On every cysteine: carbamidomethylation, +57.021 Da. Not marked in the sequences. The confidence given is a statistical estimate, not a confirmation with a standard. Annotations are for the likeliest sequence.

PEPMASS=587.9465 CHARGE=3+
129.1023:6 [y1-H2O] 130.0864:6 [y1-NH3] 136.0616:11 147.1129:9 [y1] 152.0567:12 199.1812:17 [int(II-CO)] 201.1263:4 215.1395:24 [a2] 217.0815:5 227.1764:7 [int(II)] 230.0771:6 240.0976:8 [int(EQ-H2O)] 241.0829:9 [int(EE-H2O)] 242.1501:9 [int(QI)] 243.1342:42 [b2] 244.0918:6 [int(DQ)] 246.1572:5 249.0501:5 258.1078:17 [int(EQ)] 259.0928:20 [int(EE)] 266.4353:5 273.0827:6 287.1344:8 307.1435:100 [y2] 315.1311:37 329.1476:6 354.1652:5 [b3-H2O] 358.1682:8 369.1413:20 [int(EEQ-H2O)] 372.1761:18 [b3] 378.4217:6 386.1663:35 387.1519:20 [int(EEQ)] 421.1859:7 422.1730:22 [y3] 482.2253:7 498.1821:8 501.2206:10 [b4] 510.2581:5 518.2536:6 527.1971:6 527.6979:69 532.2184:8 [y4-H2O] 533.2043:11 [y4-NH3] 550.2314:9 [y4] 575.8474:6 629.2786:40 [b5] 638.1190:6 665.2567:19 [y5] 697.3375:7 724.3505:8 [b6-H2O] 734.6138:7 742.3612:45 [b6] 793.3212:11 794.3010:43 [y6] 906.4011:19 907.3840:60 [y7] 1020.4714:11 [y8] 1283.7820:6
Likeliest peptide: LEEEQIILEDQN[Deamidated]CK
Certainty: 0.95
Other candidates: LEEEQIILEDQ[Deamidated]NCK, probability 0.05
PTMs: deamidation on N12; Molecular formula: C73H120N18O30S; Explained intensity: 66%; Measured neutral mass: 1760.818 Da; Order not shown by the fragments: L1-E2

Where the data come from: The sample was taken from Homo sapiens. Lysis, acetone precipitation, two-step trypsin digestion; some samples high-pH fractionated; nano-LC (100 cm column, 3 h gradient) on Orbitrap, data-dependent HCD; MaxQuant SILAC (13C6 Arg/Lys) quantification. Sample conditions: strain: HCA2-hTert; material: primary fibroblasts; genotype: wild type; treatment: heavy SILAC labeling (13C6 Arg, 13C6 Lys); time: 4 days of labeling; medium: SILAC MEM with 15% dialyzed FBS; setting: confluent quiescent culture; fraction: 1. Cleavage enzyme: trypsin. Method used for fragmentation: HCD.